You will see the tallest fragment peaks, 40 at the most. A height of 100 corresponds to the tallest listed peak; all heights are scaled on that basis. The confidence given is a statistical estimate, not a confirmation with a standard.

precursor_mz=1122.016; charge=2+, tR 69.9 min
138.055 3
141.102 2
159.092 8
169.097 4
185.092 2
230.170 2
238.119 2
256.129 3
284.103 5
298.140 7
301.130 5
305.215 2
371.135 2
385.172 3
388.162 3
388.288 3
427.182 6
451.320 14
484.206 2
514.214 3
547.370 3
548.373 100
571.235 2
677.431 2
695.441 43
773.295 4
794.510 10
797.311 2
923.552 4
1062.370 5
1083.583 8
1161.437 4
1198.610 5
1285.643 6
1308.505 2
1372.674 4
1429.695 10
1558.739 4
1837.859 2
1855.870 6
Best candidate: WNSPAEEGSSDC(+57.02)EVFPK(+304.21)
Conf.: 0.99
Monoisotopic mass: 2242.0173 Da
Intensity explained: 91%
Source protein: Heat shock 70 kDa protein 4 (Hspa4, O88600)
Annotated peaks: 141.102 is internal PA-CO | 159.092 is immonium W | 169.097 is internal PA | 185.092 is internal SP | 238.119 is internal SPA-H2O | 256.129 is internal SPA | 284.103 is b2-NH3 | 298.140 is internal PAE | 301.130 is b2 | 305.215 is tag ion | 371.135 is b3-NH3 | 385.172 is internal SPAE | 388.162 is b3 | 427.182 is internal PAEE | 451.320 is y1 | 484.206 is internal PAEEG | 548.373 is y2 | 571.235 is internal PAEEGS | 677.431 is y3-H2O | 695.441 is y3 | 794.510 is y4 | 797.311 is b7-NH3 | 923.552 is y5 | 1083.583 is y6 | 1198.610 is y7 | 1285.643 is y8 | 1372.674 is y9 | 1429.695 is y10 | 1558.739 is y11 | 1837.859 is y14-H2O | 1855.870 is y14

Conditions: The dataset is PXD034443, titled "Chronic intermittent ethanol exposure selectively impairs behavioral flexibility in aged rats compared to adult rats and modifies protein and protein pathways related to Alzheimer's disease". The sample was prepared from Rattus norvegicus. Conditions of this sample: material: hippocampus; time: young adult (8 weeks old at start); tmt mix: ethanol gavage and water gavage rats; fraction: 9. Proteolysis: trypsin. Run on Q Exactive HF.